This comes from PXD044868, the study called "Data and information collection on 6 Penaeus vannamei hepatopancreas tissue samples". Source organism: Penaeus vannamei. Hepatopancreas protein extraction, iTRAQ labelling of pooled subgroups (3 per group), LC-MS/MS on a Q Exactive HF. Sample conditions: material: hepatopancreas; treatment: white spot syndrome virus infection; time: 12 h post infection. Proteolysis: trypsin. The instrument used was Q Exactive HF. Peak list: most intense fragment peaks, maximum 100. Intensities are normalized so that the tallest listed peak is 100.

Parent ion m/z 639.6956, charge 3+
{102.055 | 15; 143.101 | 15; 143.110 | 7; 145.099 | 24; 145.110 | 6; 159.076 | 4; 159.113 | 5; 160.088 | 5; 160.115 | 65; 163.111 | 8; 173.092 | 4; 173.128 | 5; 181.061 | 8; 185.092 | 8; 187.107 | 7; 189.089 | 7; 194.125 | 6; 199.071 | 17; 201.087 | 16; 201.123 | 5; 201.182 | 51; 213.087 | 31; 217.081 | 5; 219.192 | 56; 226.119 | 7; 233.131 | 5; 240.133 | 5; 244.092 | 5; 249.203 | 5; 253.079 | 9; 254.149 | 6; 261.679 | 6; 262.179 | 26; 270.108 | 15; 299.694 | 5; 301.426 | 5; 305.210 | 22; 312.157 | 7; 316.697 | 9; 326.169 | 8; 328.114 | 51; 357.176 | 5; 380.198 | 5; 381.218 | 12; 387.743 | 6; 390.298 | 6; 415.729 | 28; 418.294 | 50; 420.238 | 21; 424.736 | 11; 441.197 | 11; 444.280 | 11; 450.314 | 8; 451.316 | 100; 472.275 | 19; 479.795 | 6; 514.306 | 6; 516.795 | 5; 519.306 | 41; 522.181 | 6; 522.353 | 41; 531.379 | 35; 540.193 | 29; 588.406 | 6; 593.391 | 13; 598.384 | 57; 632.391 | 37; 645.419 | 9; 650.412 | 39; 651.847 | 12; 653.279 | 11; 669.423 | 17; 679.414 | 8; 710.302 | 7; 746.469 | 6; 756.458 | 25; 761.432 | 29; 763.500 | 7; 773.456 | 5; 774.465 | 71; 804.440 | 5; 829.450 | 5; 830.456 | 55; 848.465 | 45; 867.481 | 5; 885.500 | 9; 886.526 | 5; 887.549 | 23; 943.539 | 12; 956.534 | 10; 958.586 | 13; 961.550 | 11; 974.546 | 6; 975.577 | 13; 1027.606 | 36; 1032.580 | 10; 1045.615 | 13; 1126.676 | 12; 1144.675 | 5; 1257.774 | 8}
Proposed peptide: [+304.2054]-DVIESIAESAFK[+304.2054] - secure
Modifications: an iTRAQ 8-plex tag on the N-terminus and an iTRAQ 8-plex tag on K12
Elemental formula: C72[13C]14H141N19[15N]2O27
Monoisotopic mass: 1916.0716 Da
Mass error: -3.5 ppm
Share of listed intensity explained: 31%
From protein: Phosphoinositide phospholipase C (C7M84_022170, A0A423U7G9)
Residues: 225-236
Taxon: Penaeus vannamei
Order taken from the database: none
Fragment assignments:
y1	451.316
y2	598.384
y2 2+	299.694
y3	669.423
y4	756.458
y5	885.500
y6	956.534
b1	420.238
b2	519.306
b3	632.391
b4	761.432
b5	848.465
b6	961.550
b7	1032.580
y5-H2O	867.481
b5-H2O	830.456
b6-H2O	943.539
Imm-E	102.055
whole tag	305.210